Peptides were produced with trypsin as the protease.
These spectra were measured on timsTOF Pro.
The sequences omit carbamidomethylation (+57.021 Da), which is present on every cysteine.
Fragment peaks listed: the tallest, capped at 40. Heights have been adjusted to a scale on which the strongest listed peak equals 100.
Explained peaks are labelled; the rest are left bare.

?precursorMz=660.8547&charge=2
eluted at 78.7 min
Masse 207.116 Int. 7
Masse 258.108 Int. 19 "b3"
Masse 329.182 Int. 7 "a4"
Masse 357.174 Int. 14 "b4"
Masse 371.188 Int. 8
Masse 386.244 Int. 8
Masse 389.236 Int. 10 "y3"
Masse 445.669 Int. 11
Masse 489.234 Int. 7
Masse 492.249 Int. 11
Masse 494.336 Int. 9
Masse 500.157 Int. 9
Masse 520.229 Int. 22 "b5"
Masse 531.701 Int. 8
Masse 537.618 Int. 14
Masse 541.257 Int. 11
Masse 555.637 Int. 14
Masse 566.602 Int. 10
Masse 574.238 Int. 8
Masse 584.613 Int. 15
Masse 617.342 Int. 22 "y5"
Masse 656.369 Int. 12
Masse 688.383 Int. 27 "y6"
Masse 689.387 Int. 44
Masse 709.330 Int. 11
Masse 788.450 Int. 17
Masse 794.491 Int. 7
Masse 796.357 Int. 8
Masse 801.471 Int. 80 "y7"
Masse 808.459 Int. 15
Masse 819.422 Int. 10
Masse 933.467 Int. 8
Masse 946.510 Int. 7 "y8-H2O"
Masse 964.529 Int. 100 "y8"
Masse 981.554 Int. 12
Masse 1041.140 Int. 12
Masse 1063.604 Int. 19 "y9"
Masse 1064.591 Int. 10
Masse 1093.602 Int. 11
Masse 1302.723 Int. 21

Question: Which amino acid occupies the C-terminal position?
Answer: K, that is, lysine.

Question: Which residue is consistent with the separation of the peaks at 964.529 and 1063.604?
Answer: The gap is 99.075, which matches valine (V), residue mass 99.068.

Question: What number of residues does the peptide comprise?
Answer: It has 12 residues.

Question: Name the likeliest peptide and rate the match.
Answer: GAEVYLADLLEK
Confidence: confident
Alternative assignments: none close

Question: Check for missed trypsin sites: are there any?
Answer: None were missed.

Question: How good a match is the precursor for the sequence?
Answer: The calculated m/z comes out at 660.8559, for an error of -1.8 ppm.

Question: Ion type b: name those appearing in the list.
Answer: b3, b4 and b5.